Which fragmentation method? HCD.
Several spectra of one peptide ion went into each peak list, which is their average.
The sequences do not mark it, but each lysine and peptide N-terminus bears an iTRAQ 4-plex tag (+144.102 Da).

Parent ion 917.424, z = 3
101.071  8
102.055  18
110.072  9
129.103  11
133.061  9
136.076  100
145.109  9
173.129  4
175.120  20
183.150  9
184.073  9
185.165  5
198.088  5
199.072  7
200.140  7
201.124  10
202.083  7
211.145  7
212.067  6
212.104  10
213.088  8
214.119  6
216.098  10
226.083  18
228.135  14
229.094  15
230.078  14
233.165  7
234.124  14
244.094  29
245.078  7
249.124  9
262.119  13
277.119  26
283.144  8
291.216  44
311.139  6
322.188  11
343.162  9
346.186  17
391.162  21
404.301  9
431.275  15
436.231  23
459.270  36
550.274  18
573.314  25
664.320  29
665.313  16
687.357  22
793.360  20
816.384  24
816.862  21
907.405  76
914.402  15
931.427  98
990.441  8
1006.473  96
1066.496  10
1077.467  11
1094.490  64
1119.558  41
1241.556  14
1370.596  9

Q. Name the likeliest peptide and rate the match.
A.
#1 SNINNEDYFENFIVNENNNFR, 99%

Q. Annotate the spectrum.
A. 102.055 (immonium E); 136.076 (immonium Y); 145.109 (tag ion); 175.120 (y1); 200.140 (internal-NI-28); 214.119 (internal-VN); 216.098 (internal-NE-28); 226.083 (internal-NE-18); 228.135 (internal-NI); 229.094 (internal-NN); 234.124 (internal-NF-28); 244.094 (internal-NE); 245.078 (internal-ED); 249.124 (internal-FE-28); 262.119 (internal-NF); 277.119 (internal-FE); 283.144 (internal-YF-28); 311.139 (internal-YF); 322.188 (y2); 343.162 (internal-VNE); 346.186 (b2); 391.162 (internal-FEN); 431.275 (a3); 436.231 (y3); 459.270 (b3); 550.274 (y4); 573.314 (b4); 664.320 (y5); 665.313 (y5 13C); 687.357 (b5); 793.360 (y6); 907.405 (y7); 914.402 (b7-17); 931.427 (b7); 1006.473 (y8); 1066.496 (a8); 1077.467 (b8-17); 1094.490 (b8); 1119.558 (y9); 1241.556 (b9); 1370.596 (b10)

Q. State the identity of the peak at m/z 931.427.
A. The peak at m/z 931.427 is the ion b7, which here means the first 7 residues (SNINNED), charge 1+.

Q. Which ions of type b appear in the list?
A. b2, b3, b4, b5, b7, b8, b9 and b10.

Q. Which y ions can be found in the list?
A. y1, y2, y3, y4, y5, y6, y7, y8 and y9.